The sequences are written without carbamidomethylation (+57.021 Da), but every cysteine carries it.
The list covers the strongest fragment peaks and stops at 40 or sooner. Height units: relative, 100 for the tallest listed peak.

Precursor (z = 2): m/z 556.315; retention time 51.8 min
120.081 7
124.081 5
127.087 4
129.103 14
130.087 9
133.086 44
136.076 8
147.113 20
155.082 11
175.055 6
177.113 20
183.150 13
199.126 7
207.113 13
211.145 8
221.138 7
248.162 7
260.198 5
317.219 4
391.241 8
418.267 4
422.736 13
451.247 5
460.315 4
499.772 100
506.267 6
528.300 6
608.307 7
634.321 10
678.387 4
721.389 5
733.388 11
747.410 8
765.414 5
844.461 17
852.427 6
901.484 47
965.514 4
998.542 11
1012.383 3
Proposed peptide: LPGPLQDMLK, probability 0.99
Mods: none | Chemical formula: C50H86N12O14S | Explained intensity: 67% | Cleavages seen: 9 of 9 | Protein's organism: Homo sapiens
Fragment ions:
120.081 7 (?)
124.081 5 (?)
127.087 4 (int PG-CO)
129.103 14 (y1-H2O)
130.087 9 (y1-NH3)
133.086 44 (?)
136.076 8 (?)
147.113 20 (y1)
155.082 11 (int PG)
175.055 6 (?)
177.113 20 (?)
183.150 13 (a2)
199.126 7 (?)
207.113 13 (?)
211.145 8 (b2)
221.138 7 (?)
248.162 7 (?)
260.198 5 (y2)
317.219 4 (?)
391.241 8 (y3)
418.267 4 (?)
422.736 13 (y7(2+))
451.247 5 (y8(2+))
460.315 4 (?)
499.772 100 (y9(2+))
506.267 6 (y4)
528.300 6 (?)
608.307 7 (int PGPLQD)
634.321 10 (y5)
678.387 4 (?)
721.389 5 (b7)
733.388 11 (?)
747.410 8 (y6)
765.414 5 (?)
844.461 17 (y7)
852.427 6 (b8)
901.484 47 (y8)
965.514 4 (b9)
998.542 11 (y9)
1012.383 3 (?)

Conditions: Sample species: Homo sapiens. Ion dissociation was performed by HCD.